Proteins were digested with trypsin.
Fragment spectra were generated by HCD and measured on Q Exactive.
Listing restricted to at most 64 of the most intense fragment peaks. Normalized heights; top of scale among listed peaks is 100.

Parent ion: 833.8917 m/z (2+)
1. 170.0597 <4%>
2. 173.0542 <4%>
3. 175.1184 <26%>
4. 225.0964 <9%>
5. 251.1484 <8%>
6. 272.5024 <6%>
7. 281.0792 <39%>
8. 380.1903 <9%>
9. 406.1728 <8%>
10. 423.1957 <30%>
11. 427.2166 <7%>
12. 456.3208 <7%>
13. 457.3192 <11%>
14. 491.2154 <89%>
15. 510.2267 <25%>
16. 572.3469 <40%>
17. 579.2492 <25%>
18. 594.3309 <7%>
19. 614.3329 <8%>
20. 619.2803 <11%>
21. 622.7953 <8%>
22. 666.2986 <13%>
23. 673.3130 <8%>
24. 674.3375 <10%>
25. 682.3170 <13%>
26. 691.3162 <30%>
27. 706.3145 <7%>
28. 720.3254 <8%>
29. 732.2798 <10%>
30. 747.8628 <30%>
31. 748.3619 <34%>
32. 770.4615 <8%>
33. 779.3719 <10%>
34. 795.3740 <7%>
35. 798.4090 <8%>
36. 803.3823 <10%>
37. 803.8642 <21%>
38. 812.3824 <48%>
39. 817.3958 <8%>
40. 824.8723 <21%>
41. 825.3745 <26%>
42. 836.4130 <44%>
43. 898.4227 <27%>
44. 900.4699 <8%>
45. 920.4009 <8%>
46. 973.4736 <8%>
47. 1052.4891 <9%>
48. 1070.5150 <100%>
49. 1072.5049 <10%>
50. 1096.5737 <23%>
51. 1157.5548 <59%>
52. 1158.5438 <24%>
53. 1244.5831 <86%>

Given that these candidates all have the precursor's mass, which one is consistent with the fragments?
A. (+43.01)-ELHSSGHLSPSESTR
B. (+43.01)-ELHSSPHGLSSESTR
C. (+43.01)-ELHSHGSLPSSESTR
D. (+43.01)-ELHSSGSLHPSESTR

It is B, (+43.01)-ELHSSPHGLSSESTR. The b and y ions that match come to 10 for A, 13 for B, 10 for C and 10 for D.

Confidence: 90%
Labelled peaks: 173.05 = b1+ | 175.12 = y1+ | 225.10 = internal HS | 251.15 = internal LH | 423.20 = b3+ | 510.23 = b4+ | 579.25 = b5-H2O+ | 622.80 = y12++ | 666.30 = y6+ | 682.32 = y13-H2O++ | 691.32 = y13++ | 747.86 = y14++ | 748.36 = y14++ isotope | 779.37 = y7+ | 824.87 = parent-H2O++ | 825.37 = parent-NH3++ | 836.41 = y8+ | 973.47 = y9+ | 1052.49 = y10-H2O+ | 1070.52 = y10+ | 1157.55 = y11+ | 1244.58 = y12+